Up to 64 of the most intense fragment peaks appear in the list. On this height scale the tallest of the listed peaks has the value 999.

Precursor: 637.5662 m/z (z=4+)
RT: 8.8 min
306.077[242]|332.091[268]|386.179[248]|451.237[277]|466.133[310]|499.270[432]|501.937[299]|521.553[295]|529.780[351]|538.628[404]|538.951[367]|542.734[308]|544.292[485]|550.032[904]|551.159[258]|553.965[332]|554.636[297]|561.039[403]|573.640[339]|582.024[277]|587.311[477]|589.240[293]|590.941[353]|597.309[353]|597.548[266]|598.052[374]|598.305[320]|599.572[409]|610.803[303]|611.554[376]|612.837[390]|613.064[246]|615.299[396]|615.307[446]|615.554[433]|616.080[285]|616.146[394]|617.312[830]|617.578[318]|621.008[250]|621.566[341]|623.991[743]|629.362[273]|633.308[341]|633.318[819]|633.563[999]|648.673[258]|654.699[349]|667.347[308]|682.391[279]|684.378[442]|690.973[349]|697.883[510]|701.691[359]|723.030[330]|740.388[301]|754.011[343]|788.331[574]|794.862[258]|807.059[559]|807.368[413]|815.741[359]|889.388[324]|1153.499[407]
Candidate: KYNAEKPKNAIHTYTQAGSHM[Oxidation]AA
Probability correct: 90%
Modifications: oxidation on M21; Matched intensity: 25%; Source protein: Catalase (Cat, P24270); Residues: 499-521; Species: Mus musculus; Precursor neutral mass: 2546.236 Da
Interpreted peaks:
* 499.270 = b13^3+
* 587.311 = b15^3+
* 589.240 = y6
* 621.566 = prec-64^4+
* 629.362 = b11^2+
* 633.308 = prec-17^4+
* 633.563 = prec-17^4+ iso1
* 697.883 = b12^2+
* 701.691 = b19^3+
* 788.331 = y8
* 794.862 = y15^2+
* 807.059 = y22^3+
* 889.388 = y9
* 1153.499 = y11

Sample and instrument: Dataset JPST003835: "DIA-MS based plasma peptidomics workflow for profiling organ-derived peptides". Taxon: Mus musculus. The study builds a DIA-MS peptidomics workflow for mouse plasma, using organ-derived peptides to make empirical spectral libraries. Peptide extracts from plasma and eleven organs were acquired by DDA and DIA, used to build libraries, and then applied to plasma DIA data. Sample details: material: liver; extract: endogenous peptide extract. Digestion protocol: none (no protease). MS instrument: timsTOF HT.